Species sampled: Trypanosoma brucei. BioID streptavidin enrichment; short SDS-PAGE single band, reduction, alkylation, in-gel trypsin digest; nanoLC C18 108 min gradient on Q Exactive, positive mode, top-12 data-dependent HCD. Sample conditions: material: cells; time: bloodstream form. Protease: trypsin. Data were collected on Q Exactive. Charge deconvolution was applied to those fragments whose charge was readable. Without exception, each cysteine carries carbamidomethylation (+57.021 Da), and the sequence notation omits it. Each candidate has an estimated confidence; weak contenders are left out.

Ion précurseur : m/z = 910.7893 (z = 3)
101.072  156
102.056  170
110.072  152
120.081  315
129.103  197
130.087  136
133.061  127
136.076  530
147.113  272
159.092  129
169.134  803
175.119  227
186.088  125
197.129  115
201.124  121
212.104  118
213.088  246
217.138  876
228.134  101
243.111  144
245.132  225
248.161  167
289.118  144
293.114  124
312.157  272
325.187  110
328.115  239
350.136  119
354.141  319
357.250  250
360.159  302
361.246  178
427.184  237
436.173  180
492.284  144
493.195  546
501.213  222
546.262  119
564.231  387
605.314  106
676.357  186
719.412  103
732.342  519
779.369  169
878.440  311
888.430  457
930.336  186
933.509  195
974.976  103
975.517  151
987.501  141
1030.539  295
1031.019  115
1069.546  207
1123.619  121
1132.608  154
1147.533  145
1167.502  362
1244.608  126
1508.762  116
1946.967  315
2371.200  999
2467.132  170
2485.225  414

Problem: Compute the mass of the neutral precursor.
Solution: (m/z − 1.00728) × 3 = 2729.346 Da.

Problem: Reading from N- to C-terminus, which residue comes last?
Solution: Lysine, i.e. K.

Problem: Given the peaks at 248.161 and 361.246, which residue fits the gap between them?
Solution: Observed difference: 113.085. Matching residue: leucine or isoleucine (L/I). Residue mass: 113.084.

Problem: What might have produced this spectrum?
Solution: IMDPDVISVDHYNVAQDVVQMLTK - confident

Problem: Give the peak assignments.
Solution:
| m/z | ion |
|---|---|
| 147.113 | y1 +K |
| 248.161 | y2 +T |
| 361.246 | y3 +L |
| 492.284 | y4 +M |
| 719.412 | y6 +VQ |
| 933.509 | y8 +DV |
| 1132.608 | y10 +AQ |
| 1946.967 | y17 |
| 2371.200 | y21 |
| 245.132 | b2 +IM |
| 360.159 | b3 +D |
| 129.103 | y1-H2O |
| 130.087 | y1-NH3 |
| 217.138 | a2 |
| 312.157 | internal-PDV |
| 328.115 | internal-DPD |
| 427.184 | internal-DPDV |
| 101.072 | immonium Q |
| 110.072 | immonium H |
| 136.076 | immonium Y |

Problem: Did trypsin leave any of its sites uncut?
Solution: Zero missed sites.

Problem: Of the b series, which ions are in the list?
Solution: b2 and b3.

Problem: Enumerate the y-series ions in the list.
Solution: y1, y2, y3, y4, y6, y8, y10, y17 and y21.

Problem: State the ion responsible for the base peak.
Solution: The ion at m/z 2371.200 is y21, corresponding to the last 21 residues (PDVISVDHYNVAQDVVQMLTK), charge 1+.